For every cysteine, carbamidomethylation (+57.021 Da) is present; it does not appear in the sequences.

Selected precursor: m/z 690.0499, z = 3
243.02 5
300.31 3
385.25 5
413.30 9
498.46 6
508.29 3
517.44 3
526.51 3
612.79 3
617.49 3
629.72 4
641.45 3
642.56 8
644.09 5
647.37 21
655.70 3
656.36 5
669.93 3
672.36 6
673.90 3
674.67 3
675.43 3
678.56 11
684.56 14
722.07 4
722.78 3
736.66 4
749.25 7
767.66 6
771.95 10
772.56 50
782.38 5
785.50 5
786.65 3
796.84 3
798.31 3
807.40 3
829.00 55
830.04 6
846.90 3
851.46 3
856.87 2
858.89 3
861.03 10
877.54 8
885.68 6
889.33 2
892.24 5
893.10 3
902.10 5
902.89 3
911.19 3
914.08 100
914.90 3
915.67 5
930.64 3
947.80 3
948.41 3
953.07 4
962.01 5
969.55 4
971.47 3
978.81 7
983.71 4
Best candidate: GDIVLNVASNGIASLLLEGGR - 0.65 / none of these - 0.35
Observed mass: 2067.128 Da
Explained peaks:
| m/z | ion |
|---|---|
| 385.25 | b4 |
| 498.46 | b5 |
| 647.37 | b14-H2O++ |
| 782.38 | b8 |
| 915.67 | y9 |

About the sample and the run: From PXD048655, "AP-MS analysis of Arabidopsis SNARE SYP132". Sampled organism(s): Arabidopsis thaliana. Sample conditions: material: plasma membrane fraction, GFP-trap co-immunoprecipitate. The protein sample was treated with trypsin for digestion. Setup: LTQ Orbitrap Elite, CID. Fragments were measured at unit resolution, so match them within 0.5 m/z.